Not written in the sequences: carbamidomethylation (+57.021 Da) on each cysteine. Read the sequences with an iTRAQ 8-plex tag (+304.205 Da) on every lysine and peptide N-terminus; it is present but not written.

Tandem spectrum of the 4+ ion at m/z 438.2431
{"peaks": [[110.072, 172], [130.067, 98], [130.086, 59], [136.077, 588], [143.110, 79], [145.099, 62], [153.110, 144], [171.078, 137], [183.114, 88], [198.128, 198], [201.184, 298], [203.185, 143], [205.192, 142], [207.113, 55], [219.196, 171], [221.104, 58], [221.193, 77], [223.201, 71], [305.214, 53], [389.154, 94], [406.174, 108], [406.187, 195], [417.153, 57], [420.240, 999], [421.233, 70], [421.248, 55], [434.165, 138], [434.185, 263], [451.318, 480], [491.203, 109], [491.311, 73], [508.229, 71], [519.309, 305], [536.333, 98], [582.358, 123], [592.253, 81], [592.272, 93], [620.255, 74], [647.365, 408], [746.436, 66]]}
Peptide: DVQVSTAYMK
Estimated confidence: 99%
Molecular formula: C63[13C]14H128N18[15N]2O23S
Calculated monoisotopic mass: 1748.9592 Da
Precursor error: -9.1 ppm
Matched intensity: 47%
Bonds covered: 6 of 9
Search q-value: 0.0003
Taxon: Felis catus
Observed mass: 1748.943 Da
Stretches of unproven order: S5-Y8
Identified fragments: b1 at 420.240, imm Y at 136.077, y1 at 451.318, b3 at 647.365, b2 at 519.309, y2 at 582.358, a2 at 491.311, b4 at 746.436, cleaved tag at 305.214

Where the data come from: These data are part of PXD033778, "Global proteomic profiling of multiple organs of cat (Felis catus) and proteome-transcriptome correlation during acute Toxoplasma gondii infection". Species sampled: Felis catus. Sample conditions: time: 7 days post-infection. The proteins had been digested by trypsin. Source instrument: TripleTOF 5600.